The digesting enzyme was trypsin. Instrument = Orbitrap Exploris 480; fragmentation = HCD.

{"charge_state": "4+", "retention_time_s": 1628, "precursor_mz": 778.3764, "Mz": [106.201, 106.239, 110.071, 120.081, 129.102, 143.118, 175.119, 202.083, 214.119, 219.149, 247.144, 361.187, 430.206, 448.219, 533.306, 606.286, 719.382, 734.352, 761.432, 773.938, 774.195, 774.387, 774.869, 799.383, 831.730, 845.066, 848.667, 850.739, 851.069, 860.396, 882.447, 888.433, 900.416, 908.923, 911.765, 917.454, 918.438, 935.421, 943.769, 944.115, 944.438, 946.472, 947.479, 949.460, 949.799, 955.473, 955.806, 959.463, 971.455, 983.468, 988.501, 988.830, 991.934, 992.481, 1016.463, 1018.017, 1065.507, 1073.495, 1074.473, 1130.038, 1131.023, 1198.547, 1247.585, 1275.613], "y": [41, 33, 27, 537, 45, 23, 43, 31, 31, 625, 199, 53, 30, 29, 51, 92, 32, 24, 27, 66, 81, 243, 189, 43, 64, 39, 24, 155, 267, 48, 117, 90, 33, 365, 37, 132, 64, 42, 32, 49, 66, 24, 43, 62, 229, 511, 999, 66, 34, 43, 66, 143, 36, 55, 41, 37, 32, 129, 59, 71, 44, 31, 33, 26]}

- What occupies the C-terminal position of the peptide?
  Arginine, written R.

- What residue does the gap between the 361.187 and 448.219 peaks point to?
  The residue matching the gap of 87.032 is serine (S), residue mass 87.032.

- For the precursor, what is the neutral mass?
  Mass (neutral) 3109.476 Da, computed as (m/z − 1.00728) × 4.

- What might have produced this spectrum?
  FVNSLGPHLNNTPGDGHRAEDWYASSIR (0.99)

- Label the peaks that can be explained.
  175.119,y1
533.306,y5
882.447,y7
774.387,y13^2
860.396,y15^2
908.923,y16^2
606.286,y16^3
959.463,y17^2
1016.463,y18^2
1073.495,y19^2
1130.038,y20^2
1198.547,y21^2
799.383,y21^3
831.730,y22^3
1275.613,y23^2
850.739,y23^3
888.433,y24^3
917.454,y25^3
247.144,b2
361.187,b3
448.219,b4
900.416,y16-NH3^2
430.206,b4-H2O
219.149,a2
202.083,int(NS)
214.119,int(VN)
110.071,imm H
120.081,imm F
851.069,y23^3 13C

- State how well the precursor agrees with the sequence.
  The calculated m/z equals 778.3761; accordingly, the error equals +0.3 ppm.

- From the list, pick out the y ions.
  y1, y5, y7, y13, y15, y16, y17, y18, y19, y20, y21, y22, y23, y24 and y25.